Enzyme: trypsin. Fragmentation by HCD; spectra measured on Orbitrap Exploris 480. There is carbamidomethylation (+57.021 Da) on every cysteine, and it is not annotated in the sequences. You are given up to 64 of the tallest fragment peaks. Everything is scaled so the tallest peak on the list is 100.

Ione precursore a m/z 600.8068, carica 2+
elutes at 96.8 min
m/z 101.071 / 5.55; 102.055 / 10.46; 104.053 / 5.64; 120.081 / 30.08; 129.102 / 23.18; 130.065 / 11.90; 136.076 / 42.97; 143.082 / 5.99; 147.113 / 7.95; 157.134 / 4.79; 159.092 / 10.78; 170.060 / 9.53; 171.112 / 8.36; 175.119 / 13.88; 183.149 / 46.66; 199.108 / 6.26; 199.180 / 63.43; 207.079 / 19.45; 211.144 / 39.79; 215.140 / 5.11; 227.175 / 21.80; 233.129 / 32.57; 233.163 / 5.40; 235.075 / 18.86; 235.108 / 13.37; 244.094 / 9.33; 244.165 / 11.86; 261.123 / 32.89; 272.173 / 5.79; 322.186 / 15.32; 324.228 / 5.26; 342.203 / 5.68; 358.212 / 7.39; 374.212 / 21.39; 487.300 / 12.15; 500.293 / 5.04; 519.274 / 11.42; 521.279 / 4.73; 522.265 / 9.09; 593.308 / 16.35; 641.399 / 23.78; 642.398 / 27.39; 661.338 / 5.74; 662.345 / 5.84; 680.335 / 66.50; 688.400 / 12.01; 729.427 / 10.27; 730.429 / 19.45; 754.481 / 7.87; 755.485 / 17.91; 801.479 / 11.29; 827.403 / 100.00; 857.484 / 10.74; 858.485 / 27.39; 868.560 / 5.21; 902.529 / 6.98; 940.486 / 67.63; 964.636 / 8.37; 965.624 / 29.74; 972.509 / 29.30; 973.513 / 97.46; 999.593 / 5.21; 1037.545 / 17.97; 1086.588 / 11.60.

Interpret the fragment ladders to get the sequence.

The precursor at m/z 600.8068 with charge 2+ has a neutral mass of 1199.599 Da.

y ions read from the C-terminal end; the starting point is water plus a proton (19.018):
y1 175.119: +156.101 = R
y2 322.186: +147.067 = F
y4 522.265: +200.079 = a mass that would fit A + E
y5 593.308: +71.043 = A
y6 680.335: +87.027 = S
y7 827.403: +147.068 = F
y8 940.486: +113.083 = L/I
y9 1037.545: +97.059 = P
From the last y ion to the intact peptide (MH+): 163.06 = Y

b series | from N-terminus | start H+ (1.007):
b2 261.123: +260.116 = a mass that would fit L/I + M(+15.99), or P + Y
b3 374.212: +113.089 = L/I
b4 521.279: +147.067 = F

These steps get as far as YPLFSA[200.079 Da]FR, leaving the gaps open. Leu and Ile weigh the same, so both are written L.

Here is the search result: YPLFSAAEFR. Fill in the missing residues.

200.079 = AE (calculated 200.080)
Total: 1199.598 Da calculated, 1199.599 Da from the precursor.

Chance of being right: 0.99
Fragment assignments: 175.119 (y1), 322.186 (y2), 522.265 (y4), 593.308 (y5), 680.335 (y6), 827.403 (y7), 940.486 (y8), 1037.545 (y9), 519.274 (y9 2+), 261.123 (b2), 374.212 (b3), 521.279 (b4), 661.338 (b6-H2O), 233.129 (a2), 358.212 (int(PLF)), 102.055 (Imm-E), 120.081 (Imm-F), 136.076 (Imm-Y)